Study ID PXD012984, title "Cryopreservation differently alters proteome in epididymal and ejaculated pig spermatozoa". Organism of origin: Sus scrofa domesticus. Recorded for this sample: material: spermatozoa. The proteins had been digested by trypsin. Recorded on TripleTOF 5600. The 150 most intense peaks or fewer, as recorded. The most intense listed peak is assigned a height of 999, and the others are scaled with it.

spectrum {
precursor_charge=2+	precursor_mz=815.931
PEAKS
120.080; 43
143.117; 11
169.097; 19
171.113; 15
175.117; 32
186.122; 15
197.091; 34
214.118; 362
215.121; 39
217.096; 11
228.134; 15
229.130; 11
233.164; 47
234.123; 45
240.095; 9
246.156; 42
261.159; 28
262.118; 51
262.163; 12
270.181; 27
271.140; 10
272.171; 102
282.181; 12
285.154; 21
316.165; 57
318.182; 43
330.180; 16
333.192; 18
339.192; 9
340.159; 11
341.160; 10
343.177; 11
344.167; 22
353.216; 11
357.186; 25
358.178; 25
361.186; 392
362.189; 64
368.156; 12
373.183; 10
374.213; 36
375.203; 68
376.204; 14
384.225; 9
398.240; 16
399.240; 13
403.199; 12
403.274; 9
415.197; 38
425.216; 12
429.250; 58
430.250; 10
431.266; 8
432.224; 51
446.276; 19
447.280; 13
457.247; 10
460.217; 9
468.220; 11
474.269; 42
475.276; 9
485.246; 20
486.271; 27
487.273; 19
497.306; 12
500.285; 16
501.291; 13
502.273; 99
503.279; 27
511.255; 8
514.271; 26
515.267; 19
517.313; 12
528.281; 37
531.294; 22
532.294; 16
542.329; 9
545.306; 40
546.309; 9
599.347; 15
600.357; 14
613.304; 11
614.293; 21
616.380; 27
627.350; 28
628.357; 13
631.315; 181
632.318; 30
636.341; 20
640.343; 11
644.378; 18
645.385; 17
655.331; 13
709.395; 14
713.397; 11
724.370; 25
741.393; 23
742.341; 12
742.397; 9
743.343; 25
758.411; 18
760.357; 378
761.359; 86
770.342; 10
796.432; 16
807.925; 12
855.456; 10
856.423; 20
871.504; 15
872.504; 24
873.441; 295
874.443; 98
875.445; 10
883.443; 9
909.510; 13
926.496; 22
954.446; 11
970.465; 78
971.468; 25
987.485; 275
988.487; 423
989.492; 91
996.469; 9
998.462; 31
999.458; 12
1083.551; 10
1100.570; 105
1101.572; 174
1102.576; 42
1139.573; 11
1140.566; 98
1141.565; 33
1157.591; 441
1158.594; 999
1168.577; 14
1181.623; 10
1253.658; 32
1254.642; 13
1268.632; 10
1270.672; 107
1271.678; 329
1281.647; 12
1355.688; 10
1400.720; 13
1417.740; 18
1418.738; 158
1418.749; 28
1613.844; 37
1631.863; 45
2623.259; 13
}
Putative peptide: VNFLGLNLEEQQAR
Conf.: confident
Calculated monoisotopic mass: 1629.8475 Da
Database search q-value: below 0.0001
Peaks accounted for: 120.080 imm F, 143.117 int(LG-CO), 171.113 int(LG), 175.117 y1+, 186.122 a2+, 197.091 b2-NH3+, 214.118 b2+, 215.121 b2+ isotope, 228.134 int(LN), 229.130 y2-NH3+, 233.164 int(FL-CO), 234.123 int(NF-CO), 246.156 y2+, 261.159 int(FL), 262.118 int(NF), 262.163 int(FL) isotope, 285.154 int(GLN), 318.182 int(FLG), 333.192 a3+, 343.177 b3-H2O+, 357.186 y3-NH3+, 361.186 b3+, 362.189 b3+ isotope, 374.213 y3+, 375.203 int(NFL), 376.204 int(NFL) isotope, 398.240 int(LGLN), 431.266 int(FLGL), 432.224 int(NFLG), 446.276 a4+, 457.247 b4-NH3+, 474.269 b4+, 475.276 b4+ isotope, 485.246 y4-NH3+, 502.273 y4+, 503.279 y4+ isotope, 514.271 b5-NH3+, 531.294 b5+, 532.294 b5+ isotope, 613.304 y5-H2O+, 614.293 y5-NH3+, 616.380 a6+, 627.350 b6-NH3+, 628.357 b6-NH3+ isotope, 631.315 y5+, 632.318 y5+ isotope, 644.378 b6+, 741.393 b7-NH3+, 742.341 y6-H2O+, 742.397 b7-NH3+ isotope, 758.411 b7+, 760.357 y6+, 761.359 y6+ isotope, 856.423 y7-NH3+, 871.504 b8+, 873.441 y7+, 874.443 y7+ isotope, 875.445 y7+ 2nd isotope, 970.465 y8-NH3+, 971.468 y8-NH3+ isotope, 987.485 y8+, 1083.551 y9-NH3+, 1100.570 y9+, 1139.573 y10-H2O+, 1140.566 y10-NH3+, 1141.565 y10-NH3+ isotope, 1157.591 y10+, 1253.658 y11-NH3+, 1270.672 y11+, 1400.720 y12-NH3+, 1417.740 y12+, 1418.749 y12+ isotope